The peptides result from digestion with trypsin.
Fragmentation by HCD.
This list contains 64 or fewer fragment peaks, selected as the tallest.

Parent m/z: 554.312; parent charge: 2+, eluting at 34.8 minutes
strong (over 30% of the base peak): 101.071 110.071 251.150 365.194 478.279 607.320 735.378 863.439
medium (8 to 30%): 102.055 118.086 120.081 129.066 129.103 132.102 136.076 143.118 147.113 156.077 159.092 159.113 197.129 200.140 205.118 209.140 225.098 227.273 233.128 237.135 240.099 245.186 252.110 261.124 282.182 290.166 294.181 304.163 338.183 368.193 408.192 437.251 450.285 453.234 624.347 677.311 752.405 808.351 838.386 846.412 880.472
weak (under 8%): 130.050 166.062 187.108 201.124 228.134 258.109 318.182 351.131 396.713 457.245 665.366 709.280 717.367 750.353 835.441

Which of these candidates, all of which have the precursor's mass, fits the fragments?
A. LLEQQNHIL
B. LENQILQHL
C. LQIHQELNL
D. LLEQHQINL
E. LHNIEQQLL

E

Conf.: very high, 99%
Peak annotations: 101.071 [imm(Q)], 102.055 [imm(E)], 110.071 [imm(H)], 132.102 [y1], 200.140 [internal NI-CO], 228.134 [internal NI], 240.099 [internal EQ-H2O], 245.186 [y2], 251.150 [b2], 252.110 [internal HN], 258.109 [internal EQ], 304.163 [b5++], 365.194 [b3], 368.193 [b6++], 450.285 [a4], 478.279 [b4], 607.320 [b5], 717.367 [b6-H2O], 735.378 [b6], 835.441 [a7], 846.412 [b7-NH3], 863.439 [b7]